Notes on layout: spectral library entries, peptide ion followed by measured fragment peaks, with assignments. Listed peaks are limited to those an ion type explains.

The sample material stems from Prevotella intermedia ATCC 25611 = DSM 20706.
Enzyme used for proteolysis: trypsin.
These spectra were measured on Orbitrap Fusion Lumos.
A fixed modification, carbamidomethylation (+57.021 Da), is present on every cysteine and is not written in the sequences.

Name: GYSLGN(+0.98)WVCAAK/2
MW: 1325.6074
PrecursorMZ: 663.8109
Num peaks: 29
129.10 8 y1-H2O
130.09 3 y1-NH3
136.08 20 Y immonium
147.11 9 y1
159.09 3 W immonium
193.10 56 a2
200.14 4 y2-H2O
201.12 9 y2-NH3
218.15 12 y2
221.09 32 b2
240.13 3 int. SLG-H2O
258.14 3 int. SLG
289.19 16 y3
290.11 28 b3-H2O
302.11 4 int. N(+0.98)W
303.11 4 int. CAA
308.12 32 b3
331.14 5 int. VCA
359.14 3 int. GN(+0.98)W
403.20 5 b4-H2O
449.22 32 y4
458.21 3 int. GN(+0.98)WV
548.29 21 y5
734.37 28 y6
849.39 31 y7
906.41 100 y8
1019.50 17 y9
1088.52 3 y10-H2O
1106.53 19 y10
Estimated probability: 99%